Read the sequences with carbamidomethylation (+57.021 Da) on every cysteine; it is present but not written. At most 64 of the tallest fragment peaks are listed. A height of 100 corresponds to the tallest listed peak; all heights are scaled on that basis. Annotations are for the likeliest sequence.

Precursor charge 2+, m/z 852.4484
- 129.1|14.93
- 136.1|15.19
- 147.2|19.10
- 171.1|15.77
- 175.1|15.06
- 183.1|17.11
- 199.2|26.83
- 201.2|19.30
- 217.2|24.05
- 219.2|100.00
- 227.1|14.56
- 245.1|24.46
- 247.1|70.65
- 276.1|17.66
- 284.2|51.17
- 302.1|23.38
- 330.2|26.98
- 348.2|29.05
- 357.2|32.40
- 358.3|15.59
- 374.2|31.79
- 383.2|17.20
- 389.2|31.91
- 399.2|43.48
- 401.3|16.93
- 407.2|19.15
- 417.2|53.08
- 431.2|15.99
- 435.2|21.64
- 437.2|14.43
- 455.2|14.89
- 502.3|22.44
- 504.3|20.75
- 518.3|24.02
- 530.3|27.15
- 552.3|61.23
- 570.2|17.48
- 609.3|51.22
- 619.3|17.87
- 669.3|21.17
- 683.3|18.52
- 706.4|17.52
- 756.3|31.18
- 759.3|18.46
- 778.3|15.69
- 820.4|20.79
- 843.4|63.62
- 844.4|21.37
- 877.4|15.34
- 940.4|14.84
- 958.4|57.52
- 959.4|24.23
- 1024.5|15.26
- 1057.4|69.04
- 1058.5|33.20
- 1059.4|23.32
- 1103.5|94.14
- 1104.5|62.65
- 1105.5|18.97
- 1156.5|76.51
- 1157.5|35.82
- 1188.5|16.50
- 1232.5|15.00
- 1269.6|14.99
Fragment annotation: y1 (147.2) | y2 (276.1) | y3 (389.2) | y4 (552.3) | y5 (609.3) | y6 (756.3) | y8 (958.4) | y9 (1057.4) | y10 (1156.5) | y11 (1269.6) | b2 (247.1) | b3 (348.2) | b4 (435.2) | y1-H2O (129.1) | y8-H2O (940.4) | b3-H2O (330.2) | b4-H2O (417.2) | b5-H2O (530.3) | a2 (219.2) | a4 (407.2) | a6 (619.3) | immonium Y (136.1) | y8+i (959.4) | y9+i (1058.5) | y10+i (1157.5)
Suggested sequence: FVTSIVVDSFGYLEK, 99%
Modifications: none
Theoretical neutral mass: 1702.8818 Da
Precursor error: +0.3 ppm
Explained intensity: 49%
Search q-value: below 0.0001
From protein: Methyltransferase type 11 (Tery_1479, Q115Q6)
Position in protein: 928-942
Measured neutral mass: 1702.882 Da

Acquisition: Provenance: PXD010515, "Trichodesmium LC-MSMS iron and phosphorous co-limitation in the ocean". The analysed material came from Trichodesmium erythraeum IMS101. Sample conditions: strain: IMS101. Digest: trypsin. MS used: Orbitrap Fusion. Fragments were measured at unit resolution, so match them within 0.5 m/z.